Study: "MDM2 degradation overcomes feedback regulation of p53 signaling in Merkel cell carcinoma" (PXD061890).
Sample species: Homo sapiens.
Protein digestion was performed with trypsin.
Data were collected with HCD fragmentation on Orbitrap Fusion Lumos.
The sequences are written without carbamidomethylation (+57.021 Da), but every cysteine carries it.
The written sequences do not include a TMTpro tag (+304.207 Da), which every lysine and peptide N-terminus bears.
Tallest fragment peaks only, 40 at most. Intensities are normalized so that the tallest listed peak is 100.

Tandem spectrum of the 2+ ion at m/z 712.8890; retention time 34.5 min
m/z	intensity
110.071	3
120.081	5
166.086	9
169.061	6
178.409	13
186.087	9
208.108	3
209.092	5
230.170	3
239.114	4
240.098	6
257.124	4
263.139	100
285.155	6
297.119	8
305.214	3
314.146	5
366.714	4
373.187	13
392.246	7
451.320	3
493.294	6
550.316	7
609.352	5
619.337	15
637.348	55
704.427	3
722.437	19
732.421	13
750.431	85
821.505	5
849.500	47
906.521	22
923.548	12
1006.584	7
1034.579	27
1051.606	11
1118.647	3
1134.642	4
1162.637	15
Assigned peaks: [(263.139, "y2"), (750.431, "b5"), (637.348, "b4"), (849.500, "b6"), (1034.579, "b8"), (906.521, "b7"), (722.437, "a5"), (619.337, "b4-H2O"), (1162.637, "b9"), (732.421, "b5-H2O"), (373.187, "y3-H2O"), (166.086, "y1"), (186.087, "GQ internal"), (1006.584, "a8"), (392.246, "b1"), (550.316, "b3"), (285.155, "VGQ internal"), (493.294, "b2"), (609.352, "a4"), (120.081, "immonium F"), (821.505, "a6"), (314.146, "GQQ internal"), (1134.642, "a9"), (257.124, "QQ internal"), (305.214, "whole tag")]
Leading candidate: STGSIVGQQPF
Match probability: 99%
Lower-ranked matches: nothing close
Monoisotopic mass: 1423.7632 Da
Share of listed intensity explained: 85%
Bond coverage: 10 of 10
Protein: Delta-1-pyrroline-5-carboxylate dehydrogenase, mitochondrial (ALDH4A1, P30038)
Location: 510-520
Protein's organism: Homo sapiens
Observed mass: 1423.763 Da
Residues the ladder does not order: none